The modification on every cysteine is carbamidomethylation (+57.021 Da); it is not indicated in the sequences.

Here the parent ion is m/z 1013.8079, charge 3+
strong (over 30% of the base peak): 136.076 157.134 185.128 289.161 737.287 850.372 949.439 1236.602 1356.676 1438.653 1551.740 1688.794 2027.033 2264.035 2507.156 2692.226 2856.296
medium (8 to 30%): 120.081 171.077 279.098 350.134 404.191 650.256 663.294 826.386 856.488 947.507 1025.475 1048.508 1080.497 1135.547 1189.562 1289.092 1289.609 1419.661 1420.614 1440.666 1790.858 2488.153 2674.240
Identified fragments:
- imm Y, 136.076
- y(20), 2264.035
- y(13), 1438.653
- y(7), 850.372
- y(8), 949.439
- y(6), 737.287
- a(2), 157.134
- y(11), 1236.602
- y(2), 289.161
- y(14), 1551.740
- b(15), 1688.794
- b(2), 185.128
- y(24), 2692.226
- y(23)++, 1289.092
- b(6), 663.294
- y(10), 1135.547
- y(9), 1048.508
- y(24)-H2O, 2674.240
- y(22)-H2O, 2488.153
- internal-YD, 279.098
- y(3), 404.191
- y(19)-NH3++, 1080.497
- internal-YDA, 350.134
- y(13)-H2O, 1420.614
- y(5), 650.256
Sequence: ALYDAELSQMQTHISDTSVVLSMDN(+0.98)NR
P(correct): 95%
Mods: deamidation on N25
Precursor mass error: +1.9 ppm
Cleavages seen: 17 of 26

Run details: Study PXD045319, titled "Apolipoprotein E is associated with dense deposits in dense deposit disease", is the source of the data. Sample origin: Homo sapiens. Recorded for this sample: material: laser-microdissected glomeruli (FFPE kidney biopsy). Digest: trypsin.